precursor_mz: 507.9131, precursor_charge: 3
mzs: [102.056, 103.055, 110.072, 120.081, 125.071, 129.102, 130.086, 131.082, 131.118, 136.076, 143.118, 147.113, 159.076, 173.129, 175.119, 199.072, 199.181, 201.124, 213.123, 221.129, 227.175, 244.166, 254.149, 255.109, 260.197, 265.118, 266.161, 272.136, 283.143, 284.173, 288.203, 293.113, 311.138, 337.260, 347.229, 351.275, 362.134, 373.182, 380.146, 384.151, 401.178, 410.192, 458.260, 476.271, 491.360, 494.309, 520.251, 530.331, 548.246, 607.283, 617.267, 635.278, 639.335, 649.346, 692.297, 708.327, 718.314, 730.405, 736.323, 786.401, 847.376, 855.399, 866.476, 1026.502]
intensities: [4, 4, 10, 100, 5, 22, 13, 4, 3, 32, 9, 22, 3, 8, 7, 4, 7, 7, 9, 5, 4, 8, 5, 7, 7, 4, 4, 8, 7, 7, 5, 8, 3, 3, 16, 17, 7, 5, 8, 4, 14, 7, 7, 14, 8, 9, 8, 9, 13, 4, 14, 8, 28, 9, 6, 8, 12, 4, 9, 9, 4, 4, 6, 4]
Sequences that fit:
1. DREFSTFYESLK - firm
Chemical formula: C69H100N16O23 | Error: +1.8 ppm | Explained intensity: 70% | From protein: Serine-protein kinase ATM (ATM, Q13315) | Residues: 2137-2148 | Neutral mass: 1520.717 Da | Order taken from the database: D1-R2
Peak assignments: 102.056 [imm(E)] | 120.081 [imm(F)] | 129.102 [y_1-H2O] | 130.086 [y_1-NH3] | 136.076 [imm(Y)] | 147.113 [y_1] | 173.129 [internal SL-CO] | 201.124 [internal SL] | 255.109 [b_2-NH3] | 260.197 [y_2] | 265.118 [internal YE-CO] | 272.136 [b_2] | 283.143 [internal FY-CO] | 293.113 [internal YE] | 311.138 [internal FY] | 347.229 [y_3] | 362.134 [internal YES-H2O] | 373.182 [a_3] | 380.146 [internal YES] | 384.151 [b_3-NH3] | 401.178 [b_3] | 458.260 [y_4-H2O] | 476.271 [y_4] | 520.251 [a_4] | 548.246 [b_4] | 607.283 [a_5] | 617.267 [b_5-H2O] | 635.278 [b_5] | 639.335 [y_5] | 708.327 [a_6] | 718.314 [b_6-H2O] | 736.323 [b_6] | 786.401 [y_6]

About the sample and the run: The sample was prepared from Homo sapiens. Recorded for this sample: material: peripheral blood mononuclear cells; treatment: inflammatory stimulation; extract: nuclear proteins; method: Q Exactive LC-MS/MS. Proteins were digested with trypsin. The data were collected using HCD fragmentation.